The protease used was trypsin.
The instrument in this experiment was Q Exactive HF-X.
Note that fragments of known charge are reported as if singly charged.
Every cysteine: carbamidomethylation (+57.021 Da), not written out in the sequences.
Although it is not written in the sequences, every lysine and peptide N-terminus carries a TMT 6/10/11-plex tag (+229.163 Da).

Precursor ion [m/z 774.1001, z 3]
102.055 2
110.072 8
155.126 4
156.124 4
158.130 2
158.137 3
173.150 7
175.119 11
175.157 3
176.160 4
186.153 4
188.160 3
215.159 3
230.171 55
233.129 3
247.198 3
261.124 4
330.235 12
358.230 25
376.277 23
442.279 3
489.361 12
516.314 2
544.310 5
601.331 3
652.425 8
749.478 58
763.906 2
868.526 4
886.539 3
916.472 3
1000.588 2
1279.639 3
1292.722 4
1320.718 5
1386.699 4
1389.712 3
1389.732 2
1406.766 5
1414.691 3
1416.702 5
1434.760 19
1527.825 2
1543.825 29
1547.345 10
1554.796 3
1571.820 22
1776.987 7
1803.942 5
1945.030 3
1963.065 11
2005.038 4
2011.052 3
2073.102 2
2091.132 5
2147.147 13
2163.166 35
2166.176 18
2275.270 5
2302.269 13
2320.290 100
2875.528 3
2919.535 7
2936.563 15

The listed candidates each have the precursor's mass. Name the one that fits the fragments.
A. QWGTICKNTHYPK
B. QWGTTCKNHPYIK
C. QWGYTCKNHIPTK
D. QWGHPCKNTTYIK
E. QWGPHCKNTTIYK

The answer is QWGTTCKNHPYIK, option B. Matching b and y ions: 7 for A, 16 for B, 7 for C, 10 for D and 8 for E.

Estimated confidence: 0.99
Peak identities: 110.072 is immonium H | 230.171 is whole tag | 330.235 is a1 | 358.230 is b1 | 376.277 is y1 | 489.361 is y2 | 516.314 is a2 | 544.310 is b2 | 601.331 is b3 | 652.425 is y3 | 749.478 is y4 | 886.539 is y5 | 916.472 is b11++ | 1000.588 is y6 | 1292.722 is a7 | 1320.718 is b7 | 1406.766 is a8 | 1434.760 is b8 | 1543.825 is a9 | 1554.796 is b9-NH3 | 1571.820 is b9 | 1776.987 is y11 | 1945.030 is b12 | 1963.065 is y12 | 2320.290 is prec